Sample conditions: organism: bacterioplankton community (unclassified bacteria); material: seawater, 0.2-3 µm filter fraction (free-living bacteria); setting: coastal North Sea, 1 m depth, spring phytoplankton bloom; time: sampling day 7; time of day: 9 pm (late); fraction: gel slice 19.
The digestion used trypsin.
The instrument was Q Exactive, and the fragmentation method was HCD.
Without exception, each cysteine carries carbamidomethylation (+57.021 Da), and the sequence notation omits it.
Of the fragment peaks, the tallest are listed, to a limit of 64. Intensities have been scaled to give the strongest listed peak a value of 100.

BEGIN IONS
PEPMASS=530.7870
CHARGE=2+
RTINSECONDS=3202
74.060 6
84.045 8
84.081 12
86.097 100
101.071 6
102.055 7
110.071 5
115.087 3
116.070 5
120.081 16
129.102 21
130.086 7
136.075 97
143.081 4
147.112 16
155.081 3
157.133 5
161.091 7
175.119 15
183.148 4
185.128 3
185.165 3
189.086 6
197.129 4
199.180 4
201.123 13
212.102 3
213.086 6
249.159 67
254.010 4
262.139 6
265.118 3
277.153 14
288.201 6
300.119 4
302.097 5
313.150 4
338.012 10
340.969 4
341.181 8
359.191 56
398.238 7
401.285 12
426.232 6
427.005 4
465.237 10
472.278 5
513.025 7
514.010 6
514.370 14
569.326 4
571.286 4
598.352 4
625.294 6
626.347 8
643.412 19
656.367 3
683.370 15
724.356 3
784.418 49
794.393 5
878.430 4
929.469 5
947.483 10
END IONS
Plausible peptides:
1. LYTGGPLPDK [99%]
Mods: none
Elemental formula: C49H77N11O15
Calculated monoisotopic mass: 1059.5601 Da
Intensity explained: 68%
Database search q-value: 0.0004
Measured neutral mass: 1059.559 Da
Fragment matches:
imm(L/I) 86.097
imm(Y) 136.075
a2 249.159
y3 359.191
y8 784.418
y1-H2O 129.102
y1 147.112
y7 683.370
b2 277.153
imm(K-NH3) 84.081
y9-H2O++ 465.237
y9 947.483
y3-H2O 341.181
y6 626.347
y1-NH3 130.086
y2 262.139
internal-PD 213.086
imm(T) 74.060
y9-H2O 929.469
y4 472.278
y5 569.326
internal-TGGP 313.150
b6-H2O 571.286
internal-GP 155.081
internal-GGP 212.102
internal-YT 265.118